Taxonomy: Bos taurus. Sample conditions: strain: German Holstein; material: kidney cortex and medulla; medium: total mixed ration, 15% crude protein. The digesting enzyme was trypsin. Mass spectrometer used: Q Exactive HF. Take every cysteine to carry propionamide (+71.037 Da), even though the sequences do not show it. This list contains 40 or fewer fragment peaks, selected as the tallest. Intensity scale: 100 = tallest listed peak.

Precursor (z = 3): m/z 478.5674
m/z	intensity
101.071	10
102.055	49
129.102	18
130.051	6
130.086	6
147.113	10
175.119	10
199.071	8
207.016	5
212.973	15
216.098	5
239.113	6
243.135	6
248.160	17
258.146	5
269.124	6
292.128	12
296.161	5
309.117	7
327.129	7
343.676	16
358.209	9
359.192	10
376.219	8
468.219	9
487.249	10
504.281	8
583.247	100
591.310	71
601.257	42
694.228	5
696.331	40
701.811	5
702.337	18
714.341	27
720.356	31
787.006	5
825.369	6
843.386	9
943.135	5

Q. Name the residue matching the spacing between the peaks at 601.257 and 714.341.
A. The observed gap, 113.084, agrees with the residue mass of leucine or isoleucine (L/I), 113.084.

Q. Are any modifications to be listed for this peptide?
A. The answer is no.

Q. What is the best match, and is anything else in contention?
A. EAREDLESQQTK [99%]

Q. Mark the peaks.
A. imm Q 101.071, a1 102.055, y1-H2O 129.102, y1-NH3 130.086, y1 147.113, SQ internal 216.098, LE internal 243.135, y2 248.160, b5-H2O^2 292.128, y5^2 296.161, y3-H2O 358.209, y3-NH3 359.192, y3 376.219, b4-H2O 468.219, y4-NH3 487.249, y4 504.281, b5-H2O 583.247, y5 591.310, b5 601.257, b6-H2O 696.331, y6-H2O 702.337, b6 714.341, y6 720.356, b7-H2O 825.369, b7 843.386

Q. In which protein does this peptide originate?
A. Mitochondrial potassium channel (CCDC51, Q5E9Q3), residues 113 to 124.

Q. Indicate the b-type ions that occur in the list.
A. b5, b6 and b7.